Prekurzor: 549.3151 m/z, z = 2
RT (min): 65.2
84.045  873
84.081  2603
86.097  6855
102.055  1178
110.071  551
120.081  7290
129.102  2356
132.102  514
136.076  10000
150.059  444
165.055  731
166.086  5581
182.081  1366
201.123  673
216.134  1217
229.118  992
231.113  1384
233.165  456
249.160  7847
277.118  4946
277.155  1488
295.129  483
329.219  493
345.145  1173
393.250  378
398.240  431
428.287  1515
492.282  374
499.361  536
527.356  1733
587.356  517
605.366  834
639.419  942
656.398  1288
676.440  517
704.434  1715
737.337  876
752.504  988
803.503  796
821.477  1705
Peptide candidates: {"YISKIVVEF": "near certain, 99%"}
Modifications: none | Calculated mass: 1096.6168 Da | Precursor mass error: -1.1 ppm | Matched intensity: 79% | Cleavages seen: 6 of 8 | Source protein: DNA (cytosine-5)-methyltransferase 1 (DNMT1, P26358) | Protein's organism: Homo sapiens | Stretches of unproven order: Y1-I2, S3-K4
Explained peaks:
84.045  873 imm E-H2O
84.081  2603 imm K-NH3
86.097  6855 imm L/I
102.055  1178 imm E
110.071  551 unknown
120.081  7290 imm F
129.102  2356 unknown
132.102  514 unknown
136.076  10000 imm Y
150.059  444 unknown
165.055  731 unknown
166.086  5581 y1
182.081  1366 unknown
201.123  673 internal-IS
216.134  1217 internal-SK
229.118  992 internal-VE
231.113  1384 unknown
233.165  456 unknown
249.160  7847 a2
277.118  4946 y2-H2O
277.155  1488 b2
295.129  483 y2
329.219  493 internal-ISK
345.145  1173 unknown
393.250  378 b7-H2O^2
398.240  431 unknown
428.287  1515 internal-SKIV
492.282  374 b4
499.361  536 unknown
527.356  1733 unknown
587.356  517 b5-H2O
605.366  834 b5
639.419  942 unknown
656.398  1288 unknown
676.440  517 a6
704.434  1715 b6
737.337  876 unknown
752.504  988 unknown
803.503  796 b7
821.477  1705 y7

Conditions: Organisms in this study: Homo sapiens and Human immunodeficiency virus 1. Recorded for this sample: strain: CD4.221-C*12:02; material: B lymphoblastoid cells; treatment: HIV-1 NL4-3 PolV472A infection; genotype: virus Pol V472A mutant; time: 3 days post infection; extract: HLA class I peptides (W6/32 immunoprecipitation); fraction: even fraction pool. Which protease was used? None; the peptides were measured undigested. Acquired on Q Exactive HF.